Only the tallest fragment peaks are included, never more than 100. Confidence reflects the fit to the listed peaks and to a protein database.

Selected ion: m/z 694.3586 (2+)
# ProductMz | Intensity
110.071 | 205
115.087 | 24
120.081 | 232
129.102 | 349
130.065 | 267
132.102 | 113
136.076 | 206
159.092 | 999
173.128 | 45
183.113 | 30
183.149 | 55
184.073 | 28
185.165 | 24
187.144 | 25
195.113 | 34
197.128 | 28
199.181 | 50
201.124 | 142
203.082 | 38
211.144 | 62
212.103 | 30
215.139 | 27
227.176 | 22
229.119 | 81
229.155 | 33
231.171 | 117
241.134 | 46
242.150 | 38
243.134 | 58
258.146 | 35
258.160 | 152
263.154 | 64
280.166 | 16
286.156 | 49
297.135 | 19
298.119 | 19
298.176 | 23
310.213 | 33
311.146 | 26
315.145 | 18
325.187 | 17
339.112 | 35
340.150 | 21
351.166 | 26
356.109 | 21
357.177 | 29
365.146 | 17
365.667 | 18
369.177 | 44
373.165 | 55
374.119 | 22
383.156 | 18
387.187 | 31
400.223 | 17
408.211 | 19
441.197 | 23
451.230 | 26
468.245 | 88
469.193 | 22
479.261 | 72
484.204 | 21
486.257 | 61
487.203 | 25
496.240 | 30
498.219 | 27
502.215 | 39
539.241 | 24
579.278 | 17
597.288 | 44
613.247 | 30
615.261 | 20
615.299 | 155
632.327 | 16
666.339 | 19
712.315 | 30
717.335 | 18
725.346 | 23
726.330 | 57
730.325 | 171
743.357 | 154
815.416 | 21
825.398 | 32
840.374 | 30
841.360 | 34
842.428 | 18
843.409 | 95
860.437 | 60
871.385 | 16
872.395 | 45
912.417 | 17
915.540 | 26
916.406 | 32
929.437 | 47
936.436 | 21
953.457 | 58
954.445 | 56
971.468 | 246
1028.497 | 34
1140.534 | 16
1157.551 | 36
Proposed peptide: VEKEEDLQWVL
Match probability: 99%
Elemental formula: C63H98N14O21
Calculated monoisotopic mass: 1386.7031 Da
Share of listed intensity explained: 48%
Backbone bonds with an ion: 8 of 10
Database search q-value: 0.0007
Precursor neutral mass: 1386.703 Da
Peaks accounted for: 159.09 immonium W | 971.47 b8 | 730.33 b6 | 615.30 b5 | 258.16 internal WV-CO | 201.12 a2 | 231.17 y2 | 132.10 y1 | 843.41 b7 | 468.25 b4-H2O | 229.12 b2 | 486.26 b4 | 953.46 b8-H2O | 954.45 b8-NH3 | 286.16 internal WV | 369.18 internal EKE-H2O | 597.29 b5-H2O | 502.22 internal KEED | 242.15 internal LQ | 1157.55 b9 | 258.15 internal EK | 825.40 b7-H2O | 387.19 internal EKE | 712.32 b6-H2O | 357.18 internal DLQ | 487.20 internal EEDL | 374.12 internal EED | 356.11 internal EED-H2O | 815.42 a7 | 365.67 b6 2+ | 315.15 internal QW | 579.28 b9 2+

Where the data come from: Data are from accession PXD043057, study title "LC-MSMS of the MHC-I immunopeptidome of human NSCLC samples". Organism(s): Homo sapiens. Conditions of this sample: material: lung tumor tissue; clinical group: non-small cell lung carcinoma; extract: MHC class I immunoprecipitation (W6/32), eluted peptides. The workflow contained no protease digestion step. The mass spectrometer was orbitrap.